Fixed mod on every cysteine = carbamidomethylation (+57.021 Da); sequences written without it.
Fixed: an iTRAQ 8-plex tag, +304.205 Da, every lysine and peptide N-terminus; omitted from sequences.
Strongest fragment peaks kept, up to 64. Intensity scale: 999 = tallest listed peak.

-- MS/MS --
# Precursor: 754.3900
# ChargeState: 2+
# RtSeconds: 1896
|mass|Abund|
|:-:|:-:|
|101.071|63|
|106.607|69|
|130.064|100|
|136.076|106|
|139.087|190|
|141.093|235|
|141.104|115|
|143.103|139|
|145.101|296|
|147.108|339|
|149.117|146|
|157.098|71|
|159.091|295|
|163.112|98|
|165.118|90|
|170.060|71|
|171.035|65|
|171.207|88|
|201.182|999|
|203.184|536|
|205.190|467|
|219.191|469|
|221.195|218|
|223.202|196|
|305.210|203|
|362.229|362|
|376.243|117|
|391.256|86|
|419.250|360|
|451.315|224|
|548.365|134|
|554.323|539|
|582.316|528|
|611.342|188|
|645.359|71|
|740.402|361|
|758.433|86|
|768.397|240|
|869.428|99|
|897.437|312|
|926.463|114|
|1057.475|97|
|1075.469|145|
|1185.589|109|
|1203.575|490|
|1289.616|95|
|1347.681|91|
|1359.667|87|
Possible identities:
#1 GGYWECK [99%]
Modifications: only the fixed ones
Chemical formula: C54[13C]14H102N16[15N]2O18S
Precursor mass error: -6.4 ppm
Intensity explained: 38%
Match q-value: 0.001
Measured neutral mass: 1506.765 Da
Annotated peaks:
m/z 451.315: y1
m/z 611.342: y2
m/z 740.402: y3
m/z 926.463: y4
m/z 362.229: b1
m/z 419.250: b2
m/z 582.316: b3
m/z 768.397: b4
m/z 897.437: b5
m/z 1057.475: b6
m/z 391.256: a2
m/z 554.323: a3
m/z 136.076: imm(Y)
m/z 159.091: imm(W)
m/z 305.210: whole tag

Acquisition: The material is from Capra hircus. Conditions of this sample: strain: Anhui white goat; material: ovary; itraq mix: prepubertal and pubertal ovaries. Proteolysis: trypsin. For these measurements the instrument was Q Exactive HF.